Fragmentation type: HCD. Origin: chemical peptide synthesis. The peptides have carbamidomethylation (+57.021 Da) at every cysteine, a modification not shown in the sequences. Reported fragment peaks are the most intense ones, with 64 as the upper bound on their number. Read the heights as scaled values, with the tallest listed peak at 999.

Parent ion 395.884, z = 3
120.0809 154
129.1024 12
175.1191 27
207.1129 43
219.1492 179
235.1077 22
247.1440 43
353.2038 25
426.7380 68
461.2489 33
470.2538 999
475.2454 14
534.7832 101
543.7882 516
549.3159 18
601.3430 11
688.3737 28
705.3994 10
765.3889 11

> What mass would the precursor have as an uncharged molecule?
First m/z − 1.00728, then × 3: 1184.630 Da.

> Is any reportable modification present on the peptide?
No modifications to list.

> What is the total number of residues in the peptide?
10 residues long.

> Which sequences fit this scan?
VFSFSSSLRR, probability 99%

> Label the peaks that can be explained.
- 120.0809: imm F
- 175.1191: y1
- 207.1129: internal-FS-CO
- 219.1492: a2
- 235.1077: internal-FS
- 247.1440: b2
- 353.2038: y6^2
- 426.7380: y7^2
- 461.2489: y8-H2O^2
- 470.2538: y8^2
- 534.7832: y9-H2O^2
- 543.7882: y9^2
- 601.3430: y5-NH3
- 688.3737: y6-NH3
- 705.3994: y6

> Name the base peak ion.
m/z 470.2538, ion y8^2, the last 8 residues (SFSSSLRR), charge 2+.

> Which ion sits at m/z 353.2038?
The peak at m/z 353.2038 is assigned to y6^2, which represents the last 6 residues (SSSLRR), charge 2+.